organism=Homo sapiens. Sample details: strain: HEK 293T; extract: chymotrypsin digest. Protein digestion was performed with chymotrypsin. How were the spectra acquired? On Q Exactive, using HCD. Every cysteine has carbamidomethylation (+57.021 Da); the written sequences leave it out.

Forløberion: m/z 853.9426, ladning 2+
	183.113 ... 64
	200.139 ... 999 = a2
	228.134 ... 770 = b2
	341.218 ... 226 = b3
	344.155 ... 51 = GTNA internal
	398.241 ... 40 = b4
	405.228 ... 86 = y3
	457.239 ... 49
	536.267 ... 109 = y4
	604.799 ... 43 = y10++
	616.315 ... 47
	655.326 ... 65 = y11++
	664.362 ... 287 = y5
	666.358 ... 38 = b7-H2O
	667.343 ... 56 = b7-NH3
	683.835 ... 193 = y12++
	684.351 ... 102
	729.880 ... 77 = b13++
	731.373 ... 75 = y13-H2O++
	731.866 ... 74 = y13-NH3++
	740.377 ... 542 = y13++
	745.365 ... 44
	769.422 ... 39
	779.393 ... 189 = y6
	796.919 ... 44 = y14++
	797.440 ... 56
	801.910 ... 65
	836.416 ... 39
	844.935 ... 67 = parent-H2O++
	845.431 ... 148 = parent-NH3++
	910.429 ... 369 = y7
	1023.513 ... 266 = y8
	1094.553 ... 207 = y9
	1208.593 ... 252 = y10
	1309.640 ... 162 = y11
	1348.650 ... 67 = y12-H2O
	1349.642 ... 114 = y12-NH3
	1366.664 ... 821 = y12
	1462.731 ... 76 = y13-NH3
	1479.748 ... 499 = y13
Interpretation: NILGTNAIMDKMRVM
Probability correct: 0.99
Mods: none
Mass error: +1.7 ppm
Matched intensity: 93%
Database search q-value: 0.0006
Protein: Heterogeneous nuclear ribonucleoprotein U-like protein 1 (HNRNPUL1, Q9BUJ2)
Residues: 451-465
Neutral mass: 1705.871 Da
Specificity: one end was not made by the enzyme
Order not fixed by the main ion series: V14-M15